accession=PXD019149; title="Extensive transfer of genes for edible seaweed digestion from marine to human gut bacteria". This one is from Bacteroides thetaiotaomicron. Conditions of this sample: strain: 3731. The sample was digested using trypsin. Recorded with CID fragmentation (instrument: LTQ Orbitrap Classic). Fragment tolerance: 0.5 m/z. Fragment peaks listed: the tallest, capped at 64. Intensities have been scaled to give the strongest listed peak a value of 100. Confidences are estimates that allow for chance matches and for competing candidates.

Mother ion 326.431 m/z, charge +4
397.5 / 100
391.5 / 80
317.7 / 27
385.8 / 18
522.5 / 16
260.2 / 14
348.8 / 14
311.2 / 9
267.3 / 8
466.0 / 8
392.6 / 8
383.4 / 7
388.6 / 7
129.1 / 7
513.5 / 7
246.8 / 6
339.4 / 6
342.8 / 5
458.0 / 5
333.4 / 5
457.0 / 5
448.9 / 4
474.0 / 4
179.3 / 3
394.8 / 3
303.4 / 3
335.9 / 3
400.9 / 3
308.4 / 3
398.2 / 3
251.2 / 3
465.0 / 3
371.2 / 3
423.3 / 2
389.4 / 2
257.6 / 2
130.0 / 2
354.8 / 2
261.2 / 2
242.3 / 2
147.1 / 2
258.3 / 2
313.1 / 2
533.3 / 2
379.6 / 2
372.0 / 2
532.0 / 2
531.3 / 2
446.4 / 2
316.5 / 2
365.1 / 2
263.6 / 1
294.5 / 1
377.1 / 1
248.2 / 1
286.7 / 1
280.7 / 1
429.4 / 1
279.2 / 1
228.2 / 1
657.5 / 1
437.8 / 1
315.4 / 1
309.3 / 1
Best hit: IKDYIHSGEIK (0.99)
Modifications: none
Calculated mass: 1301.6980 Da
Intensity explained: 46%
Backbone bonds with an ion: 6 of 10
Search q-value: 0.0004
Protein's organism: Bacteroides thetaiotaomicron
Matched peaks:
397.5 / 100 (y10+++)
391.5 / 80 (?)
317.7 / 27 (b5++)
385.8 / 18 (b6++)
522.5 / 16 (b9++ or y9-H2O++)
260.2 / 14 (y2)
348.8 / 14 (b9+++ or y9-H2O+++)
311.2 / 9 (?)
267.3 / 8 (y5++)
466.0 / 8 (?)
392.6 / 8 (?)
383.4 / 7 (?)
388.6 / 7 (?)
129.1 / 7 (?)
513.5 / 7 (?)
246.8 / 6 (?)
339.4 / 6 (?)
342.8 / 5 (?)
458.0 / 5 (?)
333.4 / 5 (?)
457.0 / 5 (?)
448.9 / 4 (?)
474.0 / 4 (y8++)
179.3 / 3 (?)
394.8 / 3 (?)
303.4 / 3 (?)
335.9 / 3 (y6++)
400.9 / 3 (?)
308.4 / 3 (?)
398.2 / 3 (?)
251.2 / 3 (?)
465.0 / 3 (?)
371.2 / 3 (?)
423.3 / 2 (?)
389.4 / 2 (?)
257.6 / 2 (?)
130.0 / 2 (?)
354.8 / 2 (?)
261.2 / 2 (?)
242.3 / 2 (?)
147.1 / 2 (y1)
258.3 / 2 (?)
313.1 / 2 (?)
533.3 / 2 (?)
379.6 / 2 (?)
372.0 / 2 (?)
532.0 / 2 (?)
531.3 / 2 (?)
446.4 / 2 (?)
316.5 / 2 (?)
365.1 / 2 (?)
263.6 / 1 (?)
294.5 / 1 (?)
377.1 / 1 (?)
248.2 / 1 (?)
286.7 / 1 (?)
280.7 / 1 (?)
429.4 / 1 (?)
279.2 / 1 (?)
228.2 / 1 (?)
657.5 / 1 (?)
437.8 / 1 (?)
315.4 / 1 (?)
309.3 / 1 (?)